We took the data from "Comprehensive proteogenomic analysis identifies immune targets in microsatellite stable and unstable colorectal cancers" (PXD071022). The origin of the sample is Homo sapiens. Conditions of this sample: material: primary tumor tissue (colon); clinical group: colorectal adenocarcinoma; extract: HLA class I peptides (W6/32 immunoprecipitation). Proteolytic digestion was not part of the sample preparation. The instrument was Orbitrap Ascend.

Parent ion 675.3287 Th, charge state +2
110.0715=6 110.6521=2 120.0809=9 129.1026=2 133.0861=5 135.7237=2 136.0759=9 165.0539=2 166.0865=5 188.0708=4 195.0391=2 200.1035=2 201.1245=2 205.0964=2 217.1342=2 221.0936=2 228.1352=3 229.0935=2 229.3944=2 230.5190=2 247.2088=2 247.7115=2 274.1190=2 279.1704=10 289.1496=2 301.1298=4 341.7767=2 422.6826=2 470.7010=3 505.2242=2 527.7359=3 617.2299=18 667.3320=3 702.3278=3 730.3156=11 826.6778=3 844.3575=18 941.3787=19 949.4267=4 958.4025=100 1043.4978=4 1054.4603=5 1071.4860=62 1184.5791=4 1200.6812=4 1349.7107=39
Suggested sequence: HYNSDLNNLLF (confidence 0.99)
Matched intensity: 75%
Cleavages seen: 7 of 10
From protein: Rho-related BTB domain-containing protein 3 (RHOBTB3, O94955)
Residues: 239-249
Observed mass: 1348.643 Da
Residues whose order the peaks leave open: H1-Y2, N3-D5
Fragment annotation:
110.07 → imm. H
120.08 → imm. F
136.08 → imm. Y
166.09 → y(1)
228.14 → int. LN
229.09 → int. NN
279.17 → y(2)
301.13 → b(2)
422.68 → b(7)(2+)
470.70 → b(8)-18(2+)
527.74 → b(9)-17(2+)
617.23 → b(5)
730.32 → b(6)
844.36 → b(7)
941.38 → b(8)-17
958.40 → b(8)
1043.50 → a(9)
1054.46 → b(9)-17
1071.49 → b(9)
1184.58 → b(10)